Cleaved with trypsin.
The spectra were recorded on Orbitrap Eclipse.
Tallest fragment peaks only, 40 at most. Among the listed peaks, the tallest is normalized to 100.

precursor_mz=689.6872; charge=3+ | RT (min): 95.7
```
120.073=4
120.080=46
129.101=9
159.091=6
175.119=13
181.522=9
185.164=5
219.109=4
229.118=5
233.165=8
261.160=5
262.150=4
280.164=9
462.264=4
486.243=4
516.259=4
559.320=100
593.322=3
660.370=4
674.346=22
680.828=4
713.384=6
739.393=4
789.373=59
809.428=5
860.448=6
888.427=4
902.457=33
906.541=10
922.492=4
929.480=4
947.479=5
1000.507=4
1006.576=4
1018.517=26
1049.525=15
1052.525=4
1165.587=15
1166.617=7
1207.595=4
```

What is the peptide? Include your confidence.
LKDENLFSAFLDDPSISR
Confidence: 0.98
Alternative assignments: none close

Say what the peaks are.
120.08 (Imm-F), 175.12 (y1), 229.12 (internal-LD), 233.17 (internal-LF-CO), 261.16 (internal-LF), 262.15 (y2), 280.16 (y5++), 462.26 (y4), 516.26 (y9-H2O++), 559.32 (y5), 674.35 (y6), 713.38 (b6), 789.37 (y7), 860.45 (b7), 902.46 (y8), 929.48 (b8-H2O), 947.48 (b8), 1000.51 (b9-H2O), 1018.52 (b9), 1049.53 (y9), 1165.59 (b10), 1207.60 (y11)

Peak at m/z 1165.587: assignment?
Identity of m/z 1165.587: b10 - the first 10 residues (LKDENLFSAF), charge 1+.

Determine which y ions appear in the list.
y1, y2, y4, y5, y6, y7, y8, y9 and y11.

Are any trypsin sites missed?
Yes, 1; the enzyme did not cut after K2.